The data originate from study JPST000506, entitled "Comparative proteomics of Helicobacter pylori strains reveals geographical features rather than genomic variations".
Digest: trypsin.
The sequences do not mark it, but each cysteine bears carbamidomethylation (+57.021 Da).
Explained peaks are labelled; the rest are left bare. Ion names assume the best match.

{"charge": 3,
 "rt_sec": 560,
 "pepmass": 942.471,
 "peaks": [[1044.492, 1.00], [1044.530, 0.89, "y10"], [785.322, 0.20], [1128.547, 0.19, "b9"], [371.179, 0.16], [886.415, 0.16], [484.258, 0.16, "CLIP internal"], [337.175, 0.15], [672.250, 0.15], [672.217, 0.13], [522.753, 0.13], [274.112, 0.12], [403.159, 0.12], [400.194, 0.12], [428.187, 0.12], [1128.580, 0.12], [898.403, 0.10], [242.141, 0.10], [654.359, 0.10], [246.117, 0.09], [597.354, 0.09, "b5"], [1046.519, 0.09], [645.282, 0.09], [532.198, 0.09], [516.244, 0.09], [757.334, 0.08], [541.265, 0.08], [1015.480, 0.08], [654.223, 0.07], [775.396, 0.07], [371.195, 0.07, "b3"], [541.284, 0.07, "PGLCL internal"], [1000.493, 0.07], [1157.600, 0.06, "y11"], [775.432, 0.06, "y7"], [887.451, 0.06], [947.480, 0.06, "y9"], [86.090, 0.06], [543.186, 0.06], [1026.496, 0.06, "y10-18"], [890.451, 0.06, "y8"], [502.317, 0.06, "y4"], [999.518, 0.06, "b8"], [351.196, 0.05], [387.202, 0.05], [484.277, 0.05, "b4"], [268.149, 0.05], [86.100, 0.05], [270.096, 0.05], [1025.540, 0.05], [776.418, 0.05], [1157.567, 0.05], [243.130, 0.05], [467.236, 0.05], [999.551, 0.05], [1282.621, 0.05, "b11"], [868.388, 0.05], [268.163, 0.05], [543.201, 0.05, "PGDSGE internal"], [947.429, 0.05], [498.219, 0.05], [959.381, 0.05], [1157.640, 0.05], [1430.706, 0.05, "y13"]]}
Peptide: LQEIICEIEPGLCLIPGDSGEEILK
Conf.: 0.99
Modified residues: only the fixed ones
Monoisotopic mass: 2824.4238 Da
Explained intensity: 30%
Cleavages seen: 13 of 24
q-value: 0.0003
Precursor neutral mass: 2824.391 Da
Order taken from the database: L1-E3, C6-I8, P10-G11, C13-L14, S19-E21, E22-K25